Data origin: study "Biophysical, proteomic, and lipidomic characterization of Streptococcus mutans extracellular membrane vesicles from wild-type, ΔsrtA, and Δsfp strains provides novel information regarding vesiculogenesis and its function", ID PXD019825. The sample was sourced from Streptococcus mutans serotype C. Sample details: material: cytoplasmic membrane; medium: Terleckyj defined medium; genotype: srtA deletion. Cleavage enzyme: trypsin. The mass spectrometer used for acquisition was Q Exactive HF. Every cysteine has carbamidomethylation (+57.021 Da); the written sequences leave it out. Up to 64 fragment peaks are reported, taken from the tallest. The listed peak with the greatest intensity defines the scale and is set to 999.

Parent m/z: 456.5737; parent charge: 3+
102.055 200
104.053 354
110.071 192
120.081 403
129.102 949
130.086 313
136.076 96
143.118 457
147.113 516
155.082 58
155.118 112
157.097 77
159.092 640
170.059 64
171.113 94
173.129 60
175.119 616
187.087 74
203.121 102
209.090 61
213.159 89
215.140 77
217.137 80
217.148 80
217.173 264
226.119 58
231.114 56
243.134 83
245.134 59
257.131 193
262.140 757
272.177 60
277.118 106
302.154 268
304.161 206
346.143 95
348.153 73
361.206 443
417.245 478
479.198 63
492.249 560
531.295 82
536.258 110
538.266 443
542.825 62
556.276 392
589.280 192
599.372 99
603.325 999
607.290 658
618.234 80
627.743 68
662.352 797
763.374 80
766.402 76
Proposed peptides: {"KMFEAVGLMVDK": "secure"}
Modified residues: none | Precursor error: +0.3 ppm | Intensity explained: 50% | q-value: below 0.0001 | Taxon: Streptococcus mutans | Precursor neutral mass: 1366.699 Da | Residues whose order the peaks leave open: K1-E4
Marked peaks:
102.055 → Imm-E
104.053 → Imm-M
120.081 → Imm-F
129.102 → y1-H2O
130.086 → y1-NH3
147.113 → y1
262.140 → y2
302.154 → int. GLM
346.143 → int. MVD
348.153 → int. FEA
361.206 → y3
479.198 → int. MFEA
492.249 → y4
536.258 → b4
589.280 → b5-H2O
607.290 → b5
662.352 → y6
763.374 → b7